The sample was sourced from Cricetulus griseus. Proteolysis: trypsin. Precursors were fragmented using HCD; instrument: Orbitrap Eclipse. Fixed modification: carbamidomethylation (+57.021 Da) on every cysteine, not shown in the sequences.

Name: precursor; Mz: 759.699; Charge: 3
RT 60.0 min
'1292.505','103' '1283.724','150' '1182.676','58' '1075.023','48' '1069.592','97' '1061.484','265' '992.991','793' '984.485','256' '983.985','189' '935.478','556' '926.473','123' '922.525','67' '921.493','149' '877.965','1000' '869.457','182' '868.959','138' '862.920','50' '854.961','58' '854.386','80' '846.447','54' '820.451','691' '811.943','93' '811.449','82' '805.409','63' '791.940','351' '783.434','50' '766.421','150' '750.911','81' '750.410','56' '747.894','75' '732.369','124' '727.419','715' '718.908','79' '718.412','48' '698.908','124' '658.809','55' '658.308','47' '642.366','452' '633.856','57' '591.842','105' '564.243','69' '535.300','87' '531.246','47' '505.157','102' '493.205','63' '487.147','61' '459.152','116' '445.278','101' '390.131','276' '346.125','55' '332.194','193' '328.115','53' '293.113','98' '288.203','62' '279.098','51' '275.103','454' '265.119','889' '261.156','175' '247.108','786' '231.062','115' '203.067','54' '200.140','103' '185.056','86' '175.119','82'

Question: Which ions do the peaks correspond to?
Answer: 261.156 -> y2, 332.194 -> y3, 445.278 -> y4, 766.421 -> y7, 922.525 -> y8, 1069.592 -> y9, 535.300 -> y9(2+), 1182.676 -> y10, 591.842 -> y10(2+), 1283.724 -> y11, 642.366 -> y11(2+), 698.908 -> y12(2+), 727.419 -> y13(2+), 791.940 -> y14(2+), 820.451 -> y15(2+), 877.965 -> y16(2+), 935.478 -> y17(2+), 992.991 -> y18(2+), 293.113 -> b2, 633.856 -> y11-NH3(2+), 718.412 -> y13-H2O(2+), 718.908 -> y13-NH3(2+), 783.434 -> y14-NH3(2+), 811.449 -> y15-H2O(2+), 811.943 -> y15-NH3(2+), 868.959 -> y16-H2O(2+), 869.457 -> y16-NH3(2+), 926.473 -> y17-H2O(2+), 983.985 -> y18-H2O(2+), 984.485 -> y18-NH3(2+), 275.103 -> b2-H2O, 390.131 -> b3-H2O, 505.157 -> b4-H2O, 265.119 -> a2, 203.067 -> int. DD-CO, 231.062 -> int. DD, 279.098 -> int. YD

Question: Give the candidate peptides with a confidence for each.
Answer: EYDDN[+0.9840]GEGITLFRPSHLANK
Estimated confidence: almost certain
Alternative assignments: none close